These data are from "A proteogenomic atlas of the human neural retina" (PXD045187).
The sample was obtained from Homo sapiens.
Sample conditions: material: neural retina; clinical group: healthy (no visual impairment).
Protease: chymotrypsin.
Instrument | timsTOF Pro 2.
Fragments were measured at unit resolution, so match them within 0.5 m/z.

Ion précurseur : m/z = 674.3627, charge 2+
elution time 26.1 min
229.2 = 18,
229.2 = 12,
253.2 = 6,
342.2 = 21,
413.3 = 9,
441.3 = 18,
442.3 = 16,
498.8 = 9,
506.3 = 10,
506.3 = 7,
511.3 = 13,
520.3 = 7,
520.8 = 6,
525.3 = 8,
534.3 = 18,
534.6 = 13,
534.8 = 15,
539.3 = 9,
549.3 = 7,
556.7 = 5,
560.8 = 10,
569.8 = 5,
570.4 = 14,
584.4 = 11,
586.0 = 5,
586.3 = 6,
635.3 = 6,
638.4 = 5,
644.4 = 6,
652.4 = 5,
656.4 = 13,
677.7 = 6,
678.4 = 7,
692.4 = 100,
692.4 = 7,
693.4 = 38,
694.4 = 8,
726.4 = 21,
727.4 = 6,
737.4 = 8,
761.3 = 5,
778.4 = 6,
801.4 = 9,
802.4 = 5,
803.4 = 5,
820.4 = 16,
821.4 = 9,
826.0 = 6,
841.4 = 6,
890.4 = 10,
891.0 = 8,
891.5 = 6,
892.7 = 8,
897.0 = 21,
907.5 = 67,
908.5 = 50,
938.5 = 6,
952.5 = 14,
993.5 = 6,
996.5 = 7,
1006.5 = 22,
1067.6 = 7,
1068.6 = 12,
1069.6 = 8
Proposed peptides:
* LDLVSQPSRAVY, probability 99%
Elemental formula: C60H98N16O19 | Cleavages seen: 7 of 11 | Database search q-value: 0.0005 | Order not fixed by the main ion series: L1-D2, P7-R9, V11-Y12
Marked peaks:
- y6, 692.4
- y7, 820.4
- y8, 907.5
- y9, 1006.5
- b2, 229.2
- b3, 342.2
- b4, 441.3
- b6, 656.4
- b9, 996.5
- b9^2, 498.8
- b10, 1067.6
- b10^2, 534.3
- y8-17, 890.4
- b5-17, 511.3
- b6-18, 638.4
- a4, 413.3
- y7 13C, 821.4
- y8 13C, 908.5